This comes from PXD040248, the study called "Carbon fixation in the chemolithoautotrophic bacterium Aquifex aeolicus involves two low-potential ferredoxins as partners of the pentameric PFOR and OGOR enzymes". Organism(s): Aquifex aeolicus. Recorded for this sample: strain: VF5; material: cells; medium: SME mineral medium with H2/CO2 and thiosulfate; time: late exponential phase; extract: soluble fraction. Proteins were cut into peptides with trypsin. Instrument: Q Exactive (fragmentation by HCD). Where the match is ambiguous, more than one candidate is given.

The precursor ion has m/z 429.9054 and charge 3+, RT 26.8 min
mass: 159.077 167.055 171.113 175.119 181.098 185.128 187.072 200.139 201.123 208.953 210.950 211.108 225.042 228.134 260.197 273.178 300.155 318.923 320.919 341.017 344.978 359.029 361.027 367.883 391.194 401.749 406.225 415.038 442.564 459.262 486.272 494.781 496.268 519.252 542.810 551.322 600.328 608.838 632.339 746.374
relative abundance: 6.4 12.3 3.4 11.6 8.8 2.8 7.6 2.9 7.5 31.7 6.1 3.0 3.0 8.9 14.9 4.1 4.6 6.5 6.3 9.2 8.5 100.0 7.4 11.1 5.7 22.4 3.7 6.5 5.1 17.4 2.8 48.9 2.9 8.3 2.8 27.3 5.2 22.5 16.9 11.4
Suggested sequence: ADLADKETLRR
Estimated confidence: confident, 99%
Matched intensity: 40%
Bond coverage: 7 of 10
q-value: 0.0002
From protein: UDP-glucose 4-epimerase (galE, O67164)
Protein positions: 50-60
Measured neutral mass: 1286.694 Da
Residues the ladder does not order: K6-E7, T8-R10
Fragment annotation: 159.08 is a2; 175.12 is y1; 187.07 is b2; 273.18 is y4++; 300.16 is b3; 367.88 is y9+++; 401.75 is y6++; 406.23 is y10+++; 459.26 is y7++; 486.27 is y8-NH3++; 494.78 is y8++; 542.81 is y9-NH3++; 551.32 is y9++; 600.33 is y10-NH3++; 608.84 is y10++